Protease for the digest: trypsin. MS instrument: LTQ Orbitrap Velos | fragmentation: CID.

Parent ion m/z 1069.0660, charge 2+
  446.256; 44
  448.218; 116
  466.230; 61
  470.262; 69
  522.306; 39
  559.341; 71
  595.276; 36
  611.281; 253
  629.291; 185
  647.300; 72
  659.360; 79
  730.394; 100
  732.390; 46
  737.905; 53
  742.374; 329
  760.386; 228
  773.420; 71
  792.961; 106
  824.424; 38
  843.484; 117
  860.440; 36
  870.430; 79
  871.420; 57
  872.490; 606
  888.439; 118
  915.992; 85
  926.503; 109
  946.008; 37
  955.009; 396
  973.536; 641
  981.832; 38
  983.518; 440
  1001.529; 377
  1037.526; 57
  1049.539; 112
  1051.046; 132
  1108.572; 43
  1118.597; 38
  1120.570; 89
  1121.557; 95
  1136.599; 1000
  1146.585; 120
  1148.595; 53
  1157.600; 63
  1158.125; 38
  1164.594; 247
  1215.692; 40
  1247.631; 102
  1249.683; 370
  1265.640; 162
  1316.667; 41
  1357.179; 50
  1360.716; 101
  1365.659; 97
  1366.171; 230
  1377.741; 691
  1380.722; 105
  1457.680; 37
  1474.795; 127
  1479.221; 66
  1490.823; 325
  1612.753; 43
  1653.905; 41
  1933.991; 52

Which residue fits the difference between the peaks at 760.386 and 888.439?
Observed difference: 128.053. Matching residue: glutamine (Q). Residue mass: 128.059.

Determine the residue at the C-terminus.
Residue: lysine (K).

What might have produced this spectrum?
EVGPTYIQIYTPCILEIGK (near certain)

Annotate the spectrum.
y10+	1136.60
y12+	1377.74
y9+	973.54
y8+	872.49
b9-H2O+	983.52
y17++	955.01
b9+	1001.53
y11+	1249.68
b7-H2O+	742.37
y13+	1490.82
b10+	1164.59
b7+	760.39
b6-H2O+	629.29
b11+	1265.64
b10-H2O+	1146.59
b8+	888.44
y16++	926.50
b11-H2O+	1247.63
y12-NH3+	1360.72
b8-H2O+	870.43
b6+	647.30
y5+	559.34
b5-H2O+	466.23
b8-NH3+	871.42
b17+	1933.99
a7+	732.39
y4+	446.26
y10-H2O+	1118.60
y17-H2O++	946.01

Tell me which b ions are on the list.
b6, b7, b8, b9, b10, b11 and b17.

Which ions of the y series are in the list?
y4, y5, y8, y9, y10, y11, y12, y13, y16 and y17.

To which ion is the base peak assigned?
That's y10+ at m/z 1136.599, in other words the last 10 residues (YTPCILEIGK), charge 1+.

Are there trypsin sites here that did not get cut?
No, none.